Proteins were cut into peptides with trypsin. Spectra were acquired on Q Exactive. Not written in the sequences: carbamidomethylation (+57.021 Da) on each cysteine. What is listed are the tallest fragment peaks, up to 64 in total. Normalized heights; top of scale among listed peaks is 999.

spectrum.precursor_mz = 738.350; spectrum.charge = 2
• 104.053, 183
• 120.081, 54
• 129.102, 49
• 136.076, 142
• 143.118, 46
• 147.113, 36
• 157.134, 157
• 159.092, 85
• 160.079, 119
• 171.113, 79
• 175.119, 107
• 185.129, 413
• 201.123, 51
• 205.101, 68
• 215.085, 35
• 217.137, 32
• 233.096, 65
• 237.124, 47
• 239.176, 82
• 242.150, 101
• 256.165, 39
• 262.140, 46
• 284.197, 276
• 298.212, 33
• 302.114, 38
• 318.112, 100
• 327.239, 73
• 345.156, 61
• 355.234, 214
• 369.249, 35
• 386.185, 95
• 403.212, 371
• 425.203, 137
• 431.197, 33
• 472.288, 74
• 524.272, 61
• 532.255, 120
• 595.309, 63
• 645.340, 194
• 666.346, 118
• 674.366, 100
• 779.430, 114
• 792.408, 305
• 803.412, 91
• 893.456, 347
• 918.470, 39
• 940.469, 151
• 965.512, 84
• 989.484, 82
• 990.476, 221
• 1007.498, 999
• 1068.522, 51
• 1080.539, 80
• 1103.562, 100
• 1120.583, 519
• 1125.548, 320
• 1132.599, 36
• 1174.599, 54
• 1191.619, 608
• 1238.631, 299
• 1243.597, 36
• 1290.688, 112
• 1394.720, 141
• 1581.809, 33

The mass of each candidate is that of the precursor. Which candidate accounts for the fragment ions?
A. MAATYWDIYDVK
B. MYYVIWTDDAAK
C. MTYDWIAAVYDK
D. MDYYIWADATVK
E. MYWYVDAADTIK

C
Looking at matched b and y ions, we get 2 for A, 1 for B, 11 for C, 1 for D and 1 for E.

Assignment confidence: firm, 99%
Assigned peaks: {"104.053": "immonium M", "129.102": "y1-18", "136.076": "immonium Y", "147.113": "y1", "159.092": "immonium W", "205.101": "a2", "215.085": "b2-18", "233.096": "b2", "262.140": "y2", "425.203": "y3", "524.272": "y4", "532.255": "y9-17(2+)", "595.309": "y5", "666.346": "y6", "779.430": "y7", "965.512": "y8", "1080.539": "y9", "1243.597": "y10"}
Likely interfering peptide: LAVAINTFLEPMR, 2+, precursor 737.91. Ions: y1 175.119, b2 185.129, b3 284.197, b4 355.234, y3 403.212, y5 645.340, y6 792.408, y7 893.456, y8 1007.498, y9 1120.583, y10 1191.619, y11 1290.688